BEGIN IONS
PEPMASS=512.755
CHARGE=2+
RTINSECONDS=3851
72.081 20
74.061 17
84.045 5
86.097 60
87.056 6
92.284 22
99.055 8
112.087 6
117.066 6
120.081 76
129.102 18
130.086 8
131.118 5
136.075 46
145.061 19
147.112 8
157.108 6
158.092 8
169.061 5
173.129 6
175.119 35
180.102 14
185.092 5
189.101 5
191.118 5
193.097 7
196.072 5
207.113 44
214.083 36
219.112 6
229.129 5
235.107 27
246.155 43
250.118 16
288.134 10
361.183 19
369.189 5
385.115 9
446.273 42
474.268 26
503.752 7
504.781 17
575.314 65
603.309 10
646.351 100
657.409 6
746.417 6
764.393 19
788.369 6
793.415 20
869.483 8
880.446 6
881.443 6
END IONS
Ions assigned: 175.12 -> y1 | 246.16 -> y2 | 446.27 -> y4 | 575.31 -> y5 | 646.35 -> y6 | 793.42 -> y7 | 880.45 -> y8 | 145.06 -> b2 | 157.11 -> y1-18 | 158.09 -> y1-17 | 229.13 -> y2-17 | 214.08 -> b3-18 | 117.07 -> a2 | 503.75 -> precursor-18^2 | 191.12 -> internal-FA-28 | 207.11 -> internal-SF-28 | 219.11 -> internal-FA | 235.11 -> internal-SF | 72.08 -> imm V | 74.06 -> imm T | 84.05 -> imm E-18 | 112.09 -> imm R-17 | 120.08 -> imm F | 881.44 -> y8 13C
Putative peptide: GSSFAETVAR, probability 99%
Modifications: none
Elemental formula: C43H69N13O16
Share of listed intensity explained: 61%
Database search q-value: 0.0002
Precursor neutral mass: 1023.495 Da

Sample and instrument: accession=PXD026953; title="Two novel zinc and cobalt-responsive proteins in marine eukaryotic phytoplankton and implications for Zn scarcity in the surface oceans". The sample: organism: Thalassiosira pseudonana; strain: CCMP1335; material: whole cells; treatment: zinc added (no cobalt); time: log phase; medium: EDTA-buffered trace metal seawater medium. Enzymatic digestion was performed using trypsin. Spectra from Q Exactive.